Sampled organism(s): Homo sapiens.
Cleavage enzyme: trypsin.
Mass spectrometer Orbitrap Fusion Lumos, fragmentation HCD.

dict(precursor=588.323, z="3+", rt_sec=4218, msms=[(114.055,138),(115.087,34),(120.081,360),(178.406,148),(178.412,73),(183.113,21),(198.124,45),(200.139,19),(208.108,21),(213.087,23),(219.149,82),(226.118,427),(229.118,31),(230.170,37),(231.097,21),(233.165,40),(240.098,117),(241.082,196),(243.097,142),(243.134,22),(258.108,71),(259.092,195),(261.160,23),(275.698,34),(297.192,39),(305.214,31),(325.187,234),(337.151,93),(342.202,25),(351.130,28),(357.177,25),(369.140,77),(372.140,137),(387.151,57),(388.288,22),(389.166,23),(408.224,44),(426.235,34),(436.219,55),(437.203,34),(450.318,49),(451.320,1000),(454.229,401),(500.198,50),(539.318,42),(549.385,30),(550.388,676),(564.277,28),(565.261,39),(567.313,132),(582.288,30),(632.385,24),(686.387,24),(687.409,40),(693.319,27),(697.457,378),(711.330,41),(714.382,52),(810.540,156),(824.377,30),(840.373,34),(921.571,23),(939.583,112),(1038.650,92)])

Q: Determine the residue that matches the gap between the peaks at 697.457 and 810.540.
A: Difference 113.083, in line with leucine or isoleucine (L/I) (residue mass 113.084).

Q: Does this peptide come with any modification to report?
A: Yes, modified as follows: acetylation on the N-terminus and a TMTpro tag on K12.

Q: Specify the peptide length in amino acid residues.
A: 12 amino acid residues.

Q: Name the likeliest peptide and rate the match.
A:
- (ac)-AEEQPQVELFVK(tmtpro), secure, 99%

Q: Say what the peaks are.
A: y1 451.320; y2 550.388; y2 2+ 275.698; y3 697.457; y4 810.540; y5 939.583; y6 1038.650; y8 2+ 632.385; b1 114.055; b2 243.097; b3 372.140; b4 500.198; b7 824.377; y5-H2O 921.571; y9-H2O 2+ 687.409; internal QP-CO 198.124; internal QP 226.118; internal VE 229.118; internal EE-CO 231.097; internal LF-CO 233.165; internal EQ-H2O 240.098; internal EE-H2O 241.082; internal EL 243.134; internal EQ 258.108; internal EE 259.092; internal LF 261.160; internal PQV 325.187; internal VEL 342.202; internal QVE 357.177; internal EEQ-H2O 369.140; internal EEQ 387.151; internal PQVE 454.229; internal PQVEL 567.313; internal PQVELF 714.382; immonium F 120.081; intact tag 305.214

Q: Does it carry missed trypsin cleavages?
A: None.